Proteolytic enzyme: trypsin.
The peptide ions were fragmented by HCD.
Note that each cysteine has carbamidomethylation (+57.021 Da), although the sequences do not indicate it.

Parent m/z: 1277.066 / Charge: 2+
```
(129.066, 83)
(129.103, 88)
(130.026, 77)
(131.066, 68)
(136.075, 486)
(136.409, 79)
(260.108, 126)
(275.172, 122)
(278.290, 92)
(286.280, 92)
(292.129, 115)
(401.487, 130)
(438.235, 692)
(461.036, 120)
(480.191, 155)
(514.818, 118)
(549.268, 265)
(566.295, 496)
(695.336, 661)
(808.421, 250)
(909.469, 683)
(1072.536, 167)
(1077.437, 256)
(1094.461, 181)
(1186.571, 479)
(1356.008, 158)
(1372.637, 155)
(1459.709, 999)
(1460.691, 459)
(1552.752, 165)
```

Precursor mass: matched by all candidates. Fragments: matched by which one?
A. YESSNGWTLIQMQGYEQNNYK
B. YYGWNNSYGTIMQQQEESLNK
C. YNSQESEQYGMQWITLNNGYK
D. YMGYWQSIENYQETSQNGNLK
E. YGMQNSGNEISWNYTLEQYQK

It's E: YGMQNSGNEISWNYTLEQYQK. Matched b and y ion counts: 0 for A, 0 for B, 0 for C, 0 for D and 10 for E.

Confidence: 99%
Fragment matches: y1-H2O (129.103), immonium Y (136.075), MQ internal (260.108), y2 (275.172), QY internal (292.129), y3 (438.235), b4 (480.191), y4-NH3 (549.268), y4 (566.295), y5 (695.336), y6 (808.421), y7 (909.469), y8 (1072.536), b10-NH3 (1077.437), b10 (1094.461), y9 (1186.571)